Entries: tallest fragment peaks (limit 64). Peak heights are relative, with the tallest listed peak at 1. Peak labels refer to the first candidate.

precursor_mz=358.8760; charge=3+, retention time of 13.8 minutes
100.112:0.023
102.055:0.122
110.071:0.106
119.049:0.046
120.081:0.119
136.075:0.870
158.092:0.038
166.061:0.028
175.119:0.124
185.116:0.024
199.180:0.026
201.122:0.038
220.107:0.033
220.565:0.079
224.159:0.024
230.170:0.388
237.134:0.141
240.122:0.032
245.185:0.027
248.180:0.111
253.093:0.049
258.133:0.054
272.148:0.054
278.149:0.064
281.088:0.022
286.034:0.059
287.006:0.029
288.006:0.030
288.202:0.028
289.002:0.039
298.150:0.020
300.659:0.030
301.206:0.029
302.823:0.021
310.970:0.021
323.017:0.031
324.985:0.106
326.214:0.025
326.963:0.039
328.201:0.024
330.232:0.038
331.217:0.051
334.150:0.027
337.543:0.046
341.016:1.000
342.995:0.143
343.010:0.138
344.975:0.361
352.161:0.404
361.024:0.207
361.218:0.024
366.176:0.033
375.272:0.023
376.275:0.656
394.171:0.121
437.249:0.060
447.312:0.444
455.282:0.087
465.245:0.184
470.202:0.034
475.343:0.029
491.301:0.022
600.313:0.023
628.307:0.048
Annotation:
110.07: immonium H
136.08: immonium Y
224.16: y2++
230.17: whole tag
237.13: b2
334.15: b3-H2O
352.16: b3
366.18: int(HDL)
376.28: y1
437.25: a4
447.31: y2
465.25: b4
600.31: a5
628.31: b5
Interpretation: VHDLYAK[+229.1629] (confidence 0.95)
Mods: a TMT 6/10/11-plex tag on K7; Chemical formula: C47[13C]4H80N11[15N]O13; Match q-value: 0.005; Neutral mass: 1073.606 Da; Residues the ladder does not order: V1-H2

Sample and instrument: Taxon: Oceanidesulfovibrio marinus. Experimental condition: run type: fraction series; strain: CS1; material: cells. The proteins were cleaved with trypsin. Precursors were fragmented using HCD; instrument: Q Exactive Plus.